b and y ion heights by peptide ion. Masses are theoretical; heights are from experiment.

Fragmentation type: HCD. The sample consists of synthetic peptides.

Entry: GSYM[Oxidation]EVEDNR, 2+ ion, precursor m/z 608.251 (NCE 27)
[
• mz 145.061 intens 4 [b_2]
• mz 175.119 intens 6 [y_1]
• mz 289.162 intens 47 [y_2]
• mz 308.124 intens 17 [b_3]
• mz 404.189 intens 19 [y_3]
• mz 454.693 intens 29 [y_7(2+)]
• mz 455.159 intens 12 [b_4]
• mz 533.231 intens 77 [y_4]
• mz 536.224 intens 60 [y_8(2+)]
• mz 579.740 intens 5 [y_9(2+)]
• mz 584.202 intens 12 [b_5]
• mz 632.300 intens 67 [y_5]
• mz 683.271 intens 8 [b_6]
• mz 761.342 intens 100 [y_6]
• mz 812.313 intens 2 [b_7]
• mz 908.378 intens 64 [y_7]
• mz 927.340 intens 2 [b_8]
• mz 1071.441 intens 8 [y_8]
]

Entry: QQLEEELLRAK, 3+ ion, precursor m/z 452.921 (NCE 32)
[
• mz 147.113 intens 11 [y_1]
• mz 218.150 intens 8 [y_2]
• mz 244.171 intens 9 [y_4(2+)]
• mz 257.124 intens 7 [b_2]
• mz 300.713 intens 21 [y_5(2+)]
• mz 365.235 intens 9 [y_6(2+)]
• mz 370.208 intens 2 [b_3]
• mz 374.251 intens 38 [y_3]
• mz 429.756 intens 20 [y_7(2+)]
• mz 487.335 intens 100 [y_4]
• mz 494.277 intens 30 [y_8(2+)]
• mz 499.251 intens 3 [b_4]
• mz 550.819 intens 35 [y_9(2+)]
• mz 570.306 intens 1 [b_9(2+)]
• mz 600.419 intens 66 [y_5]
• mz 605.825 intens 12 [b_10(2+)]
• mz 628.294 intens 3 [b_5]
• mz 729.462 intens 37 [y_6]
• mz 757.336 intens 2 [b_6]
• mz 858.504 intens 34 [y_7]
• mz 987.547 intens 13 [y_8]
]

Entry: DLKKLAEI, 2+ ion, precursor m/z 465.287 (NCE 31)
[
• mz 132.102 intens 80 [y_1]
• mz 229.118 intens 20 [b_2]
• mz 261.145 intens 9 [y_2]
• mz 351.231 intens 26 [y_6(2+)]
• mz 357.213 intens 7 [b_3]
• mz 399.740 intens 9 [b_7(2+)]
• mz 407.773 intens 89 [y_7(2+)]
• mz 485.308 intens 17 [b_4]
• mz 573.361 intens 52 [y_5]
• mz 598.392 intens 24 [b_5]
• mz 669.429 intens 30 [b_6]
• mz 701.456 intens 100 [y_6]
• mz 798.472 intens 39 [b_7]
]

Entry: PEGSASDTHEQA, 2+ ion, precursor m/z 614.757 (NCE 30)
[
• mz 218.114 intens 17 [y_2]
• mz 227.103 intens 100 [b_2]
• mz 284.124 intens 25 [b_3]
• mz 347.156 intens 11 [y_3]
• mz 371.156 intens 17 [b_4]
• mz 441.683 intens 14 [b_9(2+)]
• mz 484.215 intens 13 [y_4]
• mz 506.204 intens 35 [b_10(2+)]
• mz 570.234 intens 50 [b_11(2+)]
• mz 585.263 intens 29 [y_5]
• mz 644.252 intens 18 [b_7]
• mz 700.290 intens 11 [y_6]
• mz 787.322 intens 28 [y_7]
• mz 858.359 intens 18 [y_8]
• mz 882.359 intens 14 [b_9]
• mz 945.391 intens 18 [y_9]
• mz 1002.412 intens 96 [y_10]
• mz 1011.401 intens 17 [b_10]
• mz 1131.455 intens 41 [y_11]
]

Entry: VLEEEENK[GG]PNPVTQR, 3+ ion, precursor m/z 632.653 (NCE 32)
[
• mz 175.119 intens 7 [y_1]
• mz 213.160 intens 22 [b_2]
• mz 300.677 intens 8 [y_5(2+)]
• mz 303.178 intens 5 [y_2]
• mz 342.202 intens 4 [b_3]
• mz 404.225 intens 22 [y_3]
• mz 406.225 intens 5 [y_7(2+)]
• mz 471.245 intens 3 [b_4]
• mz 503.294 intens 6 [y_4]
• mz 527.294 intens 5 [y_8(2+)]
• mz 584.315 intens 3 [y_9(2+)]
• mz 600.346 intens 61 [y_5]
• mz 648.836 intens 2 [y_10(2+)]
• mz 713.358 intens 2 [y_11(2+)]
• mz 714.389 intens 11 [y_6]
• mz 729.330 intens 1 [b_6]
• mz 777.879 intens 2 [y_12(2+)]
• mz 811.442 intens 100 [y_7]
• mz 842.400 intens 7 [y_13(2+)]
• mz 898.942 intens 2 [y_14(2+)]
• mz 1053.580 intens 5 [y_8]
• mz 1085.511 intens 2 [b_8]
• mz 1167.623 intens 5 [y_9]
• mz 1296.666 intens 2 [y_10]
]

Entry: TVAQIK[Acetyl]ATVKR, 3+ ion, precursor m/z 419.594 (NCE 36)
[
• mz 175.119 intens 99 [y_1]
• mz 201.123 intens 31 [b_2]
• mz 272.160 intens 4 [b_3]
• mz 303.214 intens 18 [y_2]
• mz 372.740 intens 20 [y_6(2+)]
• mz 400.219 intens 3 [b_4]
• mz 402.282 intens 12 [y_3]
• mz 429.282 intens 11 [y_7(2+)]
• mz 503.330 intens 42 [y_4]
• mz 574.367 intens 100 [y_5]
• mz 744.473 intens 89 [y_6]
• mz 857.557 intens 60 [y_7]
• mz 985.615 intens 3 [y_8]
]

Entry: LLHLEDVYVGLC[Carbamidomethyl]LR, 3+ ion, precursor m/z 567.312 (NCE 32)
[
• mz 175.119 intens 5 [y_1]
• mz 281.163 intens 2 [y_4(2+)]
• mz 288.203 intens 3 [y_2]
• mz 309.673 intens 1 [y_5(2+)]
• mz 359.207 intens 3 [y_6(2+)]
• mz 361.198 intens 2 [b_6(2+)]
• mz 364.234 intens 9 [b_3]
• mz 448.234 intens 15 [y_3]
• mz 477.318 intens 4 [b_4]
• mz 561.318 intens 12 [y_4]
• mz 606.361 intens 3 [b_5]
• mz 618.339 intens 100 [y_5]
• mz 717.408 intens 32 [y_6]
• mz 721.388 intens 20 [b_6]
• mz 820.456 intens 40 [b_7]
• mz 880.471 intens 6 [y_7]
• mz 983.520 intens 21 [b_8]
• mz 1139.609 intens 1 [b_10]
]

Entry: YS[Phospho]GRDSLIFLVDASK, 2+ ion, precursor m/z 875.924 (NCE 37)
[
• mz 147.113 intens 58 [y_1]
• mz 234.145 intens 100 [y_2]
• mz 305.182 intens 94 [y_3]
• mz 420.209 intens 85 [y_4]
• mz 519.277 intens 43 [y_5]
• mz 632.361 intens 23 [y_6]
• mz 779.430 intens 26 [y_7]
• mz 1331.640 intens 9 [b_11]
]

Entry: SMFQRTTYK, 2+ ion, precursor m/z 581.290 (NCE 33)
[
• mz 147.113 intens 49 [y_1]
• mz 219.080 intens 32 [b_2]
• mz 310.176 intens 27 [y_2]
• mz 366.148 intens 4 [b_3]
• mz 398.719 intens 3 [y_6(2+)]
• mz 411.224 intens 6 [y_3]
• mz 472.253 intens 33 [y_7(2+)]
• mz 512.271 intens 7 [y_4]
• mz 537.774 intens 20 [y_8(2+)]
• mz 650.308 intens 13 [b_5]
• mz 668.373 intens 17 [y_5]
• mz 751.356 intens 8 [b_6]
• mz 796.431 intens 38 [y_6]
• mz 852.403 intens 34 [b_7]
• mz 943.500 intens 100 [y_7]
• mz 1015.467 intens 19 [b_8]
• mz 1074.540 intens 3 [y_8]
]

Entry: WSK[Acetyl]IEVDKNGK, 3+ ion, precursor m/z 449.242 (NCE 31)
[
• mz 147.113 intens 28 [y_1]
• mz 204.134 intens 22 [y_2]
• mz 274.119 intens 6 [b_2]
• mz 281.153 intens 5 [y_5(2+)]
• mz 318.177 intens 57 [y_3]
• mz 330.687 intens 17 [y_6(2+)]
• mz 395.209 intens 11 [y_7(2+)]
• mz 444.224 intens 23 [b_3]
• mz 446.272 intens 56 [y_4]
• mz 451.751 intens 24 [y_8(2+)]
• mz 536.803 intens 36 [y_9(2+)]
• mz 557.308 intens 8 [b_4]
• mz 561.299 intens 100 [y_5]
• mz 580.320 intens 64 [y_10(2+)]
• mz 660.367 intens 84 [y_6]
• mz 789.410 intens 87 [y_7]
• mz 902.494 intens 79 [y_8]
]

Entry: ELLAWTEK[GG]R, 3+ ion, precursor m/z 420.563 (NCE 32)
[
• mz 175.119 intens 14 [y_1]
• mz 243.134 intens 11 [b_2]
• mz 324.177 intens 6 [y_4(2+)]
• mz 356.218 intens 3 [b_3]
• mz 417.257 intens 25 [y_2]
• mz 546.299 intens 36 [y_3]
• mz 613.334 intens 2 [b_5]
• mz 647.347 intens 100 [y_4]
• mz 833.426 intens 22 [y_5]
• mz 904.464 intens 13 [y_6]
]

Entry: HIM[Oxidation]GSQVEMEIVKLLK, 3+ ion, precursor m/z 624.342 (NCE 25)
[
• mz 147.113 intens 33 [y_1]
• mz 251.150 intens 48 [b_2]
• mz 373.281 intens 10 [y_3]
• mz 385.187 intens 11 [b_7(2+)]
• mz 449.708 intens 33 [b_8(2+)]
• mz 487.309 intens 34 [y_8(2+)]
• mz 551.831 intens 10 [y_9(2+)]
• mz 579.750 intens 11 [b_10(2+)]
• mz 600.444 intens 15 [y_5]
• mz 670.298 intens 36 [b_6]
• mz 713.528 intens 14 [y_6]
• mz 737.421 intens 10 [y_13(2+)]
• mz 769.366 intens 14 [b_7]
• mz 806.415 intens 49 [b_14(2+)]
• mz 810.939 intens 100 [y_14(2+)]
• mz 842.571 intens 31 [y_7]
• mz 862.957 intens 37 [b_15(2+)]
• mz 867.481 intens 28 [y_15(2+)]
• mz 898.409 intens 38 [b_8]
• mz 973.611 intens 36 [y_8]
• mz 1158.492 intens 9 [b_10]
]

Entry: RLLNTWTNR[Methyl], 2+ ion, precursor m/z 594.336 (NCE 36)
[
• mz 189.135 intens 100 [y_1]
• mz 303.178 intens 8 [y_2]
• mz 383.277 intens 5 [b_3]
• mz 392.727 intens 3 [b_6(2+)]
• mz 404.225 intens 10 [y_3]
• mz 497.319 intens 15 [b_4]
• mz 590.305 intens 19 [y_4]
• mz 598.367 intens 37 [b_5]
• mz 691.352 intens 19 [y_5]
• mz 784.446 intens 26 [b_6]
• mz 805.395 intens 33 [y_6]
• mz 885.494 intens 26 [b_7]
• mz 918.479 intens 62 [y_7]
• mz 999.537 intens 50 [b_8]
• mz 1031.563 intens 45 [y_8]
]